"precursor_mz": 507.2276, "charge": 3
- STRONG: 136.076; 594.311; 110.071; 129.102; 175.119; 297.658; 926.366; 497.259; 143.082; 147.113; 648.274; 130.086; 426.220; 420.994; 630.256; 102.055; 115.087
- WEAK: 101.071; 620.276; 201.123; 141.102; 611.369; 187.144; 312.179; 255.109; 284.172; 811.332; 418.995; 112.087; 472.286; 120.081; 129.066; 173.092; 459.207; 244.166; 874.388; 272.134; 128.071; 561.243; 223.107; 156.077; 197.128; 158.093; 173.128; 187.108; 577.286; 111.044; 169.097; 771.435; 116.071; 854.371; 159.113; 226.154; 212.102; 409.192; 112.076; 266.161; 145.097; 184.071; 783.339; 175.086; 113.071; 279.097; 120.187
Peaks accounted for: {"175.119": "y1 +R", "312.179": "y2 +H", "426.220": "y3 +N", "497.259": "y4 +A", "594.311": "y5 +P", "297.658": "y5^2", "272.134": "b2 +DR", "561.243": "b4 +W(ox)S", "648.274": "b5 +S", "811.332": "b6 +Y", "926.366": "b7 +D", "158.093": "y1-NH3", "409.192": "y3-NH3", "577.286": "y5-NH3", "255.109": "b2-NH3", "630.256": "b5-H2O", "620.276": "a5", "783.339": "a6", "141.102": "internal-PA-CO", "169.097": "internal-PA", "279.097": "internal-YD", "110.071": "imm. H", "112.087": "imm. R-NH3", "136.076": "imm. Y"}
First choice: DRW(ox)SSYDPANHR (0.75)
Measured neutral mass: 1518.661 Da

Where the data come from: This sample is of Drosophila melanogaster origin. Digest: trypsin. The measurements used Q Exactive as the mass spectrometer and HCD for fragmentation.